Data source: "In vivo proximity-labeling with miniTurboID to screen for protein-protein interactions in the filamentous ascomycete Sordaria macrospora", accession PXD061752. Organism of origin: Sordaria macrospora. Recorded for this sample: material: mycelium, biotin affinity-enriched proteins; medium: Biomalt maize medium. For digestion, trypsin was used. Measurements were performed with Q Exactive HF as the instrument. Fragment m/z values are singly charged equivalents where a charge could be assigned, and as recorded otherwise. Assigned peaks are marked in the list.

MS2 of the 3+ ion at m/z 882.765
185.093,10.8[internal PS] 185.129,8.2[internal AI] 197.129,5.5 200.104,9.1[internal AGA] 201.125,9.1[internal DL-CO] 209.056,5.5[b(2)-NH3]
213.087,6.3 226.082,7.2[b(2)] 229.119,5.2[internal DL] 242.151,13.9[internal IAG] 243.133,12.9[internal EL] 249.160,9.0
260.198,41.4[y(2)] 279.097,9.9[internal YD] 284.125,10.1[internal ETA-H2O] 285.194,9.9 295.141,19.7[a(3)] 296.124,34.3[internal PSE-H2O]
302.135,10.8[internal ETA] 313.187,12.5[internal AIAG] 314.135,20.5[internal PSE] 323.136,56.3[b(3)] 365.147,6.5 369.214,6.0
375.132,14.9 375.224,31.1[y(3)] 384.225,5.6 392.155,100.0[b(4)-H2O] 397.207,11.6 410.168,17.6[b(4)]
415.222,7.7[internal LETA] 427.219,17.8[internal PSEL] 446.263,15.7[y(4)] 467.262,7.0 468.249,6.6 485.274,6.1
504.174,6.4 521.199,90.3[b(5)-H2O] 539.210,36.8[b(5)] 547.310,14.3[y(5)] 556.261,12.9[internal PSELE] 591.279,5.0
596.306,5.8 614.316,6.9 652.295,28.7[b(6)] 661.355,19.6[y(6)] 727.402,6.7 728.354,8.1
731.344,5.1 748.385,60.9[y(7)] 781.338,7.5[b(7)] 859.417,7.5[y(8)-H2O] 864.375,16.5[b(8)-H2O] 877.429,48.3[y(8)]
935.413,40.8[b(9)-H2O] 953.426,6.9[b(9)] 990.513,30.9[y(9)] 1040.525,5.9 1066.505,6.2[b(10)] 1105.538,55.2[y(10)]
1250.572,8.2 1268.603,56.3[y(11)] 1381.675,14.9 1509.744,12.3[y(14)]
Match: [-17.0265]-QNPSELETAIAGALYDLESNTADLK
Confidence: 99%
Other contenders: none found
PTMs: cyclisation to pyroglutamate on the N-terminus
Elemental formula: C114H180N28O44
Intensity explained: 86%
Bonds covered: 19 of 24
Protein's organism: Sordaria macrospora
Observed mass: 2645.273 Da
Residues whose order the peaks leave open: Q1-N2, T8-A9, G12-L14, L24-K25